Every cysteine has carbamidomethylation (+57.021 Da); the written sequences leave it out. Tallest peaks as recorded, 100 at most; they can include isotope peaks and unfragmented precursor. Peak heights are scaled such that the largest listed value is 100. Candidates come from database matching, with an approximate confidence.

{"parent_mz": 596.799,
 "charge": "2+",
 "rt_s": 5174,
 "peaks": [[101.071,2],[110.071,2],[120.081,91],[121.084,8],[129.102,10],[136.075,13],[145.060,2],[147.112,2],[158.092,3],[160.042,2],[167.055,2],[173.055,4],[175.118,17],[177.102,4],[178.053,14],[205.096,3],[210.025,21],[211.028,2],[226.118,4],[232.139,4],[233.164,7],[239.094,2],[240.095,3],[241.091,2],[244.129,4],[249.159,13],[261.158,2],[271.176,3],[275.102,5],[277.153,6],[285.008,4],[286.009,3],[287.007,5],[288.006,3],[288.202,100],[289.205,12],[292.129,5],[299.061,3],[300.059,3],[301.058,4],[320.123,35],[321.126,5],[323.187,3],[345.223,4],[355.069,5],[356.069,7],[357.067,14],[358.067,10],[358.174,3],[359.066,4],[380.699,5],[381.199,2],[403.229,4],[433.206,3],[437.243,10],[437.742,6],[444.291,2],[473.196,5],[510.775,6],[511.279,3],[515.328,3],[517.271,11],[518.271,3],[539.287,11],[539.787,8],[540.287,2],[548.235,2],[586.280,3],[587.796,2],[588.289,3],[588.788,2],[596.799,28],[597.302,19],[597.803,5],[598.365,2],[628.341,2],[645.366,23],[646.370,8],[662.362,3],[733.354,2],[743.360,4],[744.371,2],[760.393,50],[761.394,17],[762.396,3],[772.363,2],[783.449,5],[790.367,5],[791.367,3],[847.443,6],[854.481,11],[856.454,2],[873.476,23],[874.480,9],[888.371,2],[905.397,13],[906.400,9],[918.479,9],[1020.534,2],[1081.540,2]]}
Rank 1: DGFIDKNDLR
Estimated confidence: near certain, 99%
Share of listed intensity explained: 73%; Bond coverage: 9 of 9; Stretches of unproven order: none
Peak annotations:
immonium F	120.081
immonium F M+1	121.084
a2	145.060
y1-NH3	158.092
b2	173.055
y1	175.118
int GF-CO	177.102
int GF	205.096
int FI-CO	233.164
int DK	244.129
int FI	261.158
y2-NH3	271.176
y2	288.202
y2 M+1	289.205
a3	292.129
b3	320.123
b3 M+1	321.126
y5++	323.187
int DKN	358.174
y6++	380.699
y6++ M+1	381.199
y3	403.229
b4	433.206
y7++	437.243
y7++ M+1	437.742
int DKND	473.196
y8++	510.775
y8++ M+1	511.279
y4	517.271
y4 M+1	518.271
y9++	539.287
y9++ M+1	539.787
y9++ M+2	540.287
b5	548.235
parent-H2O++	587.796
parent-NH3++	588.289
parent-NH3++ M+1	588.788
parent++	596.799
parent++ M+1	597.302
parent++ M+2	597.803
y5-NH3	628.341
y5	645.366
y5 M+1	646.370
y6-NH3	743.360
y6	760.393
y6 M+1	761.394
y6 M+2	762.396
b7-H2O	772.363
b7	790.367
b7 M+1	791.367
y7-NH3	856.454
y7	873.476
y7 M+1	874.480
b8-NH3	888.371
b8	905.397
b8 M+1	906.400

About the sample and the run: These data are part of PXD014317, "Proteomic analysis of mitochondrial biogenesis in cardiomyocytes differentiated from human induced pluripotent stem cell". The study covers Homo sapiens and Mus musculus. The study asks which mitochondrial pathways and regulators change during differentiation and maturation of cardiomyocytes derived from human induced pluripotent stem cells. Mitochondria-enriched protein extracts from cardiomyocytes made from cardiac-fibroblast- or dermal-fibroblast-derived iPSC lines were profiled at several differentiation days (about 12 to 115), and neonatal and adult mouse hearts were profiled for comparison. The sample: material: heart; time: adult (90 days); extract: mitochondria-enriched protein extract. The proteins had been digested by trypsin. Acquired on Q Exactive.